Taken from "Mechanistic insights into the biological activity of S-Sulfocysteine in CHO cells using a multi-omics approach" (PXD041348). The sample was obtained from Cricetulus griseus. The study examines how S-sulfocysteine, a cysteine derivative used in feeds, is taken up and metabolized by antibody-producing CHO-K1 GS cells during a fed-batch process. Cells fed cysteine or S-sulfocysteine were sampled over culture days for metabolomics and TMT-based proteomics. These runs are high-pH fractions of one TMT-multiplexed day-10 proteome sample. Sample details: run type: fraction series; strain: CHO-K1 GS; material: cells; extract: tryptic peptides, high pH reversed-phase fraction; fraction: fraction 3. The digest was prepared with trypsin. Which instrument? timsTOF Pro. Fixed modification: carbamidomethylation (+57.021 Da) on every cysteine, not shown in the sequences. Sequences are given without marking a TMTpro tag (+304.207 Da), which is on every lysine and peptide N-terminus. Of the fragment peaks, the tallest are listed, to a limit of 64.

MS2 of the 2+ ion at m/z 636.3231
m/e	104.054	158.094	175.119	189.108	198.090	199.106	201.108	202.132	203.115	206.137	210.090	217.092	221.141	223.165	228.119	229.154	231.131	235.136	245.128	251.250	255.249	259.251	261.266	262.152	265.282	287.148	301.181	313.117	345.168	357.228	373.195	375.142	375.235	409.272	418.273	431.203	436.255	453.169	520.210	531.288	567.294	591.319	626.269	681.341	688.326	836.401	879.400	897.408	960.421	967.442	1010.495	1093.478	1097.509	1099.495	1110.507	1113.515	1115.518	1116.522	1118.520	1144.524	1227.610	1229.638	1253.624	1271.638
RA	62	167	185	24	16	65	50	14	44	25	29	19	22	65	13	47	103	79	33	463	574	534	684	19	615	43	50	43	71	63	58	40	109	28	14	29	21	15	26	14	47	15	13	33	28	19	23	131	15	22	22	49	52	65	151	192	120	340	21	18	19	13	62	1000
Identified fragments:
- y1 +R, 175.119
- y2 +S, 262.152
- y3 +L, 375.235
- y5 +TD, 591.319
- y7 +MN, 836.401
- b1 +M, 436.255
- b2 +M, 567.294
- b3 +N, 681.341
- b5 +TD, 897.408
- b6 +L, 1010.495
- b7 +S, 1097.509
- y1-NH3, 158.094
- y2-NH3, 245.128
- y3-H2O, 357.228
- y5-H2O++, 287.148
- y6-NH3, 688.326
- b5-H2O, 879.400
- prec, 1271.638
- imm M, 104.054
Interpretation: MMNTDLSR, probability 0.99
Calculated monoisotopic mass: 1270.6334 Da; Precursor error: -1.4 ppm; Stretches of unproven order: T4-D5